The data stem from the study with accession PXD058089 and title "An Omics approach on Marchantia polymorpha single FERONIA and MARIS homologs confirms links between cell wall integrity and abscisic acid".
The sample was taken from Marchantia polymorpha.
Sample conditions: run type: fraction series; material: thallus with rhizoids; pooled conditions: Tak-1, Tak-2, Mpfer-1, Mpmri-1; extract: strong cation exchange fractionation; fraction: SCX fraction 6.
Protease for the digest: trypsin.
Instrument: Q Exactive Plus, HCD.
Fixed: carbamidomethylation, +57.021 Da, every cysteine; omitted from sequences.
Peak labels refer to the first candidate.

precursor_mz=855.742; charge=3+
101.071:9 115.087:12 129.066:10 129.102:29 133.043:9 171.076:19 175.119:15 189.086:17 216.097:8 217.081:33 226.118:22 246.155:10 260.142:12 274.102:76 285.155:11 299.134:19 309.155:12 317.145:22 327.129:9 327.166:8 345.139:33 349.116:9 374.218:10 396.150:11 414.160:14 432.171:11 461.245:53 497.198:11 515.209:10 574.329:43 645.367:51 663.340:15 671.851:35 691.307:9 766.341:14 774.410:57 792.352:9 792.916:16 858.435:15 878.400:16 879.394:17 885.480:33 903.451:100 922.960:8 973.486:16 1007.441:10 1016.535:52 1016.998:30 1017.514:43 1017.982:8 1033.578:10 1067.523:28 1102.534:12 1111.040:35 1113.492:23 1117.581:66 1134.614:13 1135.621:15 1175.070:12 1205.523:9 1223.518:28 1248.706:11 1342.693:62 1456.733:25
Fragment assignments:
m/z 101.071: imm Q
m/z 129.066: internal-GA
m/z 175.119: y1
m/z 189.086: a2
m/z 216.097: internal-SQ
m/z 217.081: b2
m/z 226.118: internal-PQ
m/z 246.155: y2
m/z 260.142: internal-MK
m/z 274.102: b3
m/z 309.155: internal-PQT-H2O
m/z 317.145: a4
m/z 327.129: b4-H2O
m/z 327.166: internal-PQT
m/z 345.139: b4
m/z 374.218: y3
m/z 414.160: b5-H2O
m/z 432.171: b5
m/z 461.245: y4
m/z 515.209: b6-H2O
m/z 574.329: y5
m/z 645.367: y6
m/z 663.340: y12-NH3++
m/z 671.851: y12++
m/z 766.341: b15-H2O++
m/z 774.410: y7
m/z 792.916: y14++
m/z 858.435: y15++
m/z 903.451: y8
m/z 922.960: y16++
m/z 973.486: y17++
m/z 1016.535: y9
m/z 1016.998: y18++
m/z 1067.523: y19++
m/z 1102.534: y20-NH3++
m/z 1111.040: y20++
m/z 1117.581: y10
m/z 1175.070: y22++
m/z 1223.518: b12
m/z 1342.693: y12
m/z 1456.733: y13
Top candidate: TDGASTSTEMKNPQTIEEAISQAR [confident]
PTMs: none
Calculated mass: 2564.2024 Da
Neutral mass: 2564.204 Da
Residues whose order the peaks leave open: T1-D2, P13-Q14